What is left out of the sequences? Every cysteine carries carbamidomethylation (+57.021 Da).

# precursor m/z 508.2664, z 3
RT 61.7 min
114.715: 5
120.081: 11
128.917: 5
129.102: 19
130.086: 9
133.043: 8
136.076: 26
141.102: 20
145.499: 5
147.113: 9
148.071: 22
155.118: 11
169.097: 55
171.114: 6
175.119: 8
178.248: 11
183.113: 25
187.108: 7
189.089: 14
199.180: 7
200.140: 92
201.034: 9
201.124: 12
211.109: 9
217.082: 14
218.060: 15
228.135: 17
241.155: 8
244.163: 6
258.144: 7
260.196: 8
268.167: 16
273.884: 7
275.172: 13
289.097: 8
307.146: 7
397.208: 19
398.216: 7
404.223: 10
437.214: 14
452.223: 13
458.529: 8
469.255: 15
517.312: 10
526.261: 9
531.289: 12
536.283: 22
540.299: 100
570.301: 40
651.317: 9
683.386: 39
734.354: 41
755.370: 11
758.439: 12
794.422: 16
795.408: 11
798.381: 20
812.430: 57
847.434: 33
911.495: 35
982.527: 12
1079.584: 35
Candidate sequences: {"NLSEPAVELTGHQK": "99%"}
Elemental formula: C65H107N19O23
Calculated mass: 1521.7787 Da
Precursor error: -0.9 ppm
Share of listed intensity explained: 65%
Measured neutral mass: 1521.777 Da
Stretches of unproven order: N1-L2, S3-E4, G11-H12
Annotation:
mz,ion
147.113,y1
275.172,y2
469.255,y4
570.301,y5
683.386,y6
812.430,y7
911.495,y8
982.527,y9
1079.584,y10
540.299,y10^2+
228.135,b2
129.102,y1-H2O
130.086,y1-NH3
258.144,y2-NH3
452.223,y4-NH3
794.422,y7-H2O
795.408,y7-NH3
531.289,y10-H2O^2+
211.109,b2-NH3
200.140,a2
141.102,PA-CO internal
169.097,PA internal
171.114,AV internal
183.113,LS-H2O internal
189.089,SE-CO internal
201.124,LS internal
217.082,SE internal
268.167,PAV internal
397.208,EPAV internal

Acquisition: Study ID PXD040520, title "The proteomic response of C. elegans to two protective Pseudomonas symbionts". The sample comes from Caenorhabditis elegans. Recorded for this sample: material: whole body; genotype: wild type; treatment: Escherichia coli OP50 (control); time: 12 h post L4 (young adult); medium: peptone-free medium plates. Proteins were cut into peptides with trypsin. Spectra from Orbitrap Fusion Lumos, fragmentation method HCD.